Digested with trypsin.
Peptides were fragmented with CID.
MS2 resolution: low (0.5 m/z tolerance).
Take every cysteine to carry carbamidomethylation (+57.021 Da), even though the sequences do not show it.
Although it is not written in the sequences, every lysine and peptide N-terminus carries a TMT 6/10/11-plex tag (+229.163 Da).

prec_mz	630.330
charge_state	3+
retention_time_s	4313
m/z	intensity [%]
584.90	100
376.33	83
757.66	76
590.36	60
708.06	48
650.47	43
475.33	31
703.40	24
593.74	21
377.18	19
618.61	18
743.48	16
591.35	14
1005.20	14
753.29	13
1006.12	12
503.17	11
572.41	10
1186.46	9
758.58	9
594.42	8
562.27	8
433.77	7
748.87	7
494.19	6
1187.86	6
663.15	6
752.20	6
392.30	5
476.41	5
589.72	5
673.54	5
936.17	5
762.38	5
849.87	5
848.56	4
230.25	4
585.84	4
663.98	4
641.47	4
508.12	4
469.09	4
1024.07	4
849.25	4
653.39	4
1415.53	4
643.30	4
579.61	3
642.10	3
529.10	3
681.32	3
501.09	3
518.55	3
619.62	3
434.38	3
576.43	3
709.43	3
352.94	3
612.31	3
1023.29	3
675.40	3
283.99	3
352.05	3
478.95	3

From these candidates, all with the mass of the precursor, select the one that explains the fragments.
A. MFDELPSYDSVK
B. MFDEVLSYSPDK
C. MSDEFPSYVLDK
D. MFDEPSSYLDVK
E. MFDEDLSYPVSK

Select D (MFDEPSSYLDVK).

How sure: near certain, 99%
Peaks accounted for: [(376.33, "y1"), (377.18, "y1 13C"), (433.77, "y5 2+"), (475.33, "y2"), (476.41, "y2 13C"), (503.17, "b7-H2O 2+"), (508.12, "b2"), (572.41, "y3-H2O"), (584.90, "b8-H2O 2+"), (590.36, "y3"), (591.35, "y3 13C"), (593.74, "b8 2+"), (650.47, "b9 2+"), (703.40, "y4"), (708.06, "b10 2+"), (752.20, "b4"), (757.66, "b11 2+"), (848.56, "y5-H2O"), (849.25, "b5"), (1186.46, "b8")]